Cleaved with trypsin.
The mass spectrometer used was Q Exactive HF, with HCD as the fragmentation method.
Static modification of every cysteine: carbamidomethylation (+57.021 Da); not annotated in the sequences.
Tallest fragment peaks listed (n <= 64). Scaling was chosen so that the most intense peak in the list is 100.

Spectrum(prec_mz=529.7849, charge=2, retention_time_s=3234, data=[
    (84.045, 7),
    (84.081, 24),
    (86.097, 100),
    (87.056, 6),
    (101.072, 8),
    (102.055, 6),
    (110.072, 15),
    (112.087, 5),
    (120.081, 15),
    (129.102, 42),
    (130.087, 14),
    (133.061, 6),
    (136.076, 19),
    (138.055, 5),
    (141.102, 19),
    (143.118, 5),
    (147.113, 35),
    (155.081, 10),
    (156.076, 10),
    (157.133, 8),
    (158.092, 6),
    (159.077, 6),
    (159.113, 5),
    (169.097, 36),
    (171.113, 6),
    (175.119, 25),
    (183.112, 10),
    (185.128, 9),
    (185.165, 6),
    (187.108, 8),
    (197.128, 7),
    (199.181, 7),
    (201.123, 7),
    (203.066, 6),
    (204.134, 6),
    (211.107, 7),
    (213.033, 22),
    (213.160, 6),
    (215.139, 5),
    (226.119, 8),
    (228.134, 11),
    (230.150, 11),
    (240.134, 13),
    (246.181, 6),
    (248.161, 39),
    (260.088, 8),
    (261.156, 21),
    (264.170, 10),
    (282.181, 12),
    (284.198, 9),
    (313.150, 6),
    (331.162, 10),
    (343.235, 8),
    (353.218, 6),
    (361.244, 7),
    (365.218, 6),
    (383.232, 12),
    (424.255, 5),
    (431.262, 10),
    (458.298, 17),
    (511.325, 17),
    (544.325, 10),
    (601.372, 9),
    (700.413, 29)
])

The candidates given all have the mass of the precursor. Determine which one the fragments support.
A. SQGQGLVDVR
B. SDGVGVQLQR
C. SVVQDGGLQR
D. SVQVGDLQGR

SDGVGVQLQR, listed as B.

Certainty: almost certain
Annotation:
- imm(L/I), 86.097
- y_6, 700.413
- y_1, 175.119
- y_4, 544.325
- b_3, 260.088
- imm(Q), 101.072
- imm(Q-NH3), 84.045
- y_1-NH3, 158.092
- b_2, 203.066
- imm(R-NH3), 112.087